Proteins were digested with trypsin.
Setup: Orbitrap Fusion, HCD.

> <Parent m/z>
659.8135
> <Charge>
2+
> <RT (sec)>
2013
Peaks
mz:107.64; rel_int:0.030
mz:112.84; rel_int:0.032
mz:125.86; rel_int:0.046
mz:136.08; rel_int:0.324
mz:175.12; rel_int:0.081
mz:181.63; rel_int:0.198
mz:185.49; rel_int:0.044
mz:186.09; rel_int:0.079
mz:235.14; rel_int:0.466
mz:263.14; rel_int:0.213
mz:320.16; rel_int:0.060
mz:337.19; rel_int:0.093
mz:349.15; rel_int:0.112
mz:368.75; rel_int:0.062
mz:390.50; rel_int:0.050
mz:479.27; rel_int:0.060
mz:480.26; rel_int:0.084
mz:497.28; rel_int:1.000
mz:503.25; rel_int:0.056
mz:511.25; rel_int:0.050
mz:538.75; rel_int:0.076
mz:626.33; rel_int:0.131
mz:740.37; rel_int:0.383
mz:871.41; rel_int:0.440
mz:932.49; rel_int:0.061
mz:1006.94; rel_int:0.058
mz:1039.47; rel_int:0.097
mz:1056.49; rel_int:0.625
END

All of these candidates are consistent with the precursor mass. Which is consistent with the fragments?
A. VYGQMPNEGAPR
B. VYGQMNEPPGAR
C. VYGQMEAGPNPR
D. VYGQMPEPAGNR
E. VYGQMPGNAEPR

B fits best.

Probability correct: 0.99
What each peak is:
136.08: imm Y
175.12: y1
186.09: internal-GQ
235.14: a2
263.14: b2
320.16: b3
349.15: internal-YGQ
480.26: y5-NH3
497.28: y5
626.33: y6
740.37: y7
871.41: y8
1039.47: y10-NH3
1056.49: y10